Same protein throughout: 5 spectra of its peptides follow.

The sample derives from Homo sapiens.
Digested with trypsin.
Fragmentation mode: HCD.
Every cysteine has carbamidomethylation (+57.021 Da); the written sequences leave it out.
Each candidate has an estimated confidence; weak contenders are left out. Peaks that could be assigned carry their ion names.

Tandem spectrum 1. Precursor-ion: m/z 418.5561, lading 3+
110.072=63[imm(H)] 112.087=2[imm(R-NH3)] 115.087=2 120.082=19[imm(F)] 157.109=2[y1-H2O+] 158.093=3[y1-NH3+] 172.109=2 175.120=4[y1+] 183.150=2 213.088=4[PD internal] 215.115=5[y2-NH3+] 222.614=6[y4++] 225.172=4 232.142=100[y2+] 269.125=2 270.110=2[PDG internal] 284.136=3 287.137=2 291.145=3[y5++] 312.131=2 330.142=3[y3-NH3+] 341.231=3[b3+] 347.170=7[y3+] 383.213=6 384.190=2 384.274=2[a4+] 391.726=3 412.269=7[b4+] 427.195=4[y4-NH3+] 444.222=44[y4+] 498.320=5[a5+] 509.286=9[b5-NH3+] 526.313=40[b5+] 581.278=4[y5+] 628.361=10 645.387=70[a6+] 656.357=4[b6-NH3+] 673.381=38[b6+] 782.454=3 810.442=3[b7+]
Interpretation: RLAANFHPDGR 99%

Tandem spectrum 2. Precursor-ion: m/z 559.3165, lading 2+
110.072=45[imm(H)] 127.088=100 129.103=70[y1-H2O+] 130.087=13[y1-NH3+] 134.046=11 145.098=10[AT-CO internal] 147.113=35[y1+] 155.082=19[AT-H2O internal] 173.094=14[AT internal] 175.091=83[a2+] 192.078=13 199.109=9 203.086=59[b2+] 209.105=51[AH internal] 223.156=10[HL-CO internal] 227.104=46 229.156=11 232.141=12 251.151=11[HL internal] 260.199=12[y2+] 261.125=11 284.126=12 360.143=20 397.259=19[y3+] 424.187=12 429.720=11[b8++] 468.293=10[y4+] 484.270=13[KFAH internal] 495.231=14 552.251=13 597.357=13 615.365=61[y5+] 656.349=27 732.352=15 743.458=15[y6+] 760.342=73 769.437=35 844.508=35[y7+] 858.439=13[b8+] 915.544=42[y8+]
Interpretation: AMATKFAHLK 99%

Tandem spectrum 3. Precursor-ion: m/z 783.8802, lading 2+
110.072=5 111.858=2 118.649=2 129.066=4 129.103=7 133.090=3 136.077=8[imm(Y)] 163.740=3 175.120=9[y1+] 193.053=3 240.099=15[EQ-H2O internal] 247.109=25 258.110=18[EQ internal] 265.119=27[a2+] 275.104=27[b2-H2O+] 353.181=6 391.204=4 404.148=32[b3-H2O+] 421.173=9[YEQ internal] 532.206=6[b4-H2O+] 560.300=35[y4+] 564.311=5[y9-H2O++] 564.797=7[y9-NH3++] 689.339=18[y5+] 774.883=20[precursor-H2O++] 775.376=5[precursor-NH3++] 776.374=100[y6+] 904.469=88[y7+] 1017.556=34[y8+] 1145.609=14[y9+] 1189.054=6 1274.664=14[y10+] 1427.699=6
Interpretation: EYEQLKSEWAQR 90%

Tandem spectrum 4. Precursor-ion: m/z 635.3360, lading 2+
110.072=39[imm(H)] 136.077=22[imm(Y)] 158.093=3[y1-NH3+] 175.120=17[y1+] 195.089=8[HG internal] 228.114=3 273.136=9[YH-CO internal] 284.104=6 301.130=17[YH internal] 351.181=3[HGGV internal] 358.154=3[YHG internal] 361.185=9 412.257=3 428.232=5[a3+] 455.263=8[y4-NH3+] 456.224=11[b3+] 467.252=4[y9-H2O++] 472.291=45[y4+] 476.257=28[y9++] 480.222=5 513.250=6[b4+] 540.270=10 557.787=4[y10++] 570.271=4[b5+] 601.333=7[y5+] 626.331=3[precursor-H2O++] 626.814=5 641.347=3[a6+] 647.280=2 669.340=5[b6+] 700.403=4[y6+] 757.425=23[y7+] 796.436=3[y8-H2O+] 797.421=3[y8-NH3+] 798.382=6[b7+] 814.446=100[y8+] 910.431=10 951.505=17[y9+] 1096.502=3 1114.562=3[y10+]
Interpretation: [+42.0106]-IYHGGVEPSLR 99%

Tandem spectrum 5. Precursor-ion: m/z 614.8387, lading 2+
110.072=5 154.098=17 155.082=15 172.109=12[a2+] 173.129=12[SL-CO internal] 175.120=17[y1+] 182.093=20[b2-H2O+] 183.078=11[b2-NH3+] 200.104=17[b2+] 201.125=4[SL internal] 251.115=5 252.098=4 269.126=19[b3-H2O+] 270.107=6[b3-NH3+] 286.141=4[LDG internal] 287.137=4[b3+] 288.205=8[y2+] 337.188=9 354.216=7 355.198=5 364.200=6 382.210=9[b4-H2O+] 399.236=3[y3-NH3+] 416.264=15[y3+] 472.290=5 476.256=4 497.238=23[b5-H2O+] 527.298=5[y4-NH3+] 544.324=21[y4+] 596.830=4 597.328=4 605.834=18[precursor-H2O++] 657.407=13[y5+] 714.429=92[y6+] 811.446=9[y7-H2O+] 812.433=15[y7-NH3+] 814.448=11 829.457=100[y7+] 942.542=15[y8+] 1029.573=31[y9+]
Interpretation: QASLDGLQQLR 99%

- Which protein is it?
  TBC1 domain family member 25 (TBC1D25, Q3MII6).

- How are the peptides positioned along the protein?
  IYHGGVEPSLR (224-234), EYEQLKSEWAQR (264-275), RLAANFHPDGR (361-371), AMATKFAHLK (372-381), QASLDGLQQLR (504-514).

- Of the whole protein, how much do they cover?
  The coverage comes to 55 of 688 residues, or 8%.